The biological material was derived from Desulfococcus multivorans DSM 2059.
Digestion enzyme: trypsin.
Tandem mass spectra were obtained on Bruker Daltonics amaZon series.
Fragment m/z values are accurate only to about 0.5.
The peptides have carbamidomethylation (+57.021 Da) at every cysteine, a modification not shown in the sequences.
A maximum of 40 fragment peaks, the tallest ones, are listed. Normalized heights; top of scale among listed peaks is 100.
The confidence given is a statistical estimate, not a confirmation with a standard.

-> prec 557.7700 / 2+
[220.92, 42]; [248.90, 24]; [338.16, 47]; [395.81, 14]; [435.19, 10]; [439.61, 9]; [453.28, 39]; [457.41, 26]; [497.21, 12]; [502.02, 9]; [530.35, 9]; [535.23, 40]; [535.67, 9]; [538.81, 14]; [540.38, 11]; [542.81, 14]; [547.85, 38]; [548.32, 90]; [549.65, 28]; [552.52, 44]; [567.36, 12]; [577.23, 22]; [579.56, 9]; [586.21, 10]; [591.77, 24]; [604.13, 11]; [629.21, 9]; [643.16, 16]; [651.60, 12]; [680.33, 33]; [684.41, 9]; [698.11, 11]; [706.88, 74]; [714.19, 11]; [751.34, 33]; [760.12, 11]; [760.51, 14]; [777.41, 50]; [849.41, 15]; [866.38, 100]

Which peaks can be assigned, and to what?
ion	m/z
a2	220.92
b2	248.90
y2	338.16
b4	435.19
y3	453.28
b5-H2O	530.35
b5	548.32
y4	567.36
y5	680.33
y6	751.34
b7	777.41
y7-NH3	849.41
y7	866.38

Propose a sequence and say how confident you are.
TFDALNDYR, probability 99%

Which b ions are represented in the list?
b2, b4, b5 and b7.

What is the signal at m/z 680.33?
Peak at m/z 680.33, assigned y5: the last 5 residues (LNDYR), charge 1+.

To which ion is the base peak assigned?
The signal at m/z 866.38 corresponds to y7, namely the last 7 residues (DALNDYR), charge 1+.